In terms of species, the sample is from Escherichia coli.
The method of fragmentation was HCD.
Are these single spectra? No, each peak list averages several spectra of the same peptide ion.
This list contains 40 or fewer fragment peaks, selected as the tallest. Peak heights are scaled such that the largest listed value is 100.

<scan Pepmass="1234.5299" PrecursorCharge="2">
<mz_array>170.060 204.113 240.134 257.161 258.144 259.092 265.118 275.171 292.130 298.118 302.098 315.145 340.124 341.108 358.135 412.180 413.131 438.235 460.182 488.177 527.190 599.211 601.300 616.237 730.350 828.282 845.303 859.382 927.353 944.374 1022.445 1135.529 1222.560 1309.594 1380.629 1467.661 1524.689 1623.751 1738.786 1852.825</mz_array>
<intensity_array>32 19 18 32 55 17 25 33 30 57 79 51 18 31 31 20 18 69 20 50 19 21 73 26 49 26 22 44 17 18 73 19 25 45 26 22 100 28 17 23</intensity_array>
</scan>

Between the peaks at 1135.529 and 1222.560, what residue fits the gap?
The gap is 87.031, which matches serine (S), residue mass 87.032.

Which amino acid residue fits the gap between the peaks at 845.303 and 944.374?
With a residue mass of 99.068, valine (V) matches the gap of 99.071.

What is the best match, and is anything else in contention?
N(+0.98)GEWQNDVGSASSIYEEYYQK - confident

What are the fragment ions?
257.16: y2-H2O
258.14: y2-NH3
259.09: EE internal
275.17: y2
292.13: YQ internal
302.10: b3
315.15: WQ internal
358.14: QND internal
438.24: y3
460.18: a4
488.18: b4
599.21: b5-NH3
601.30: y4
616.24: b5
828.28: b7-NH3
845.30: b7
859.38: y6
927.35: b8-NH3
944.37: b8
1022.45: y7
1135.53: y8
1222.56: y9
1309.59: y10
1380.63: y11
1467.66: y12
1524.69: y13
1623.75: y14
1852.83: y16

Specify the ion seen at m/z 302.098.
At m/z 302.098: b3, corresponding to the first 3 residues (NGE), charge 1+.

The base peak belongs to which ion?
The peak at m/z 1524.689 comes from y13, that is, the last 13 residues (GSASSIYEEYYQK), charge 1+.

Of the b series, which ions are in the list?
b3, b4, b5, b7 and b8.

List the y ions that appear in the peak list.
y2, y3, y4, y6, y7, y8, y9, y10, y11, y12, y13, y14 and y16.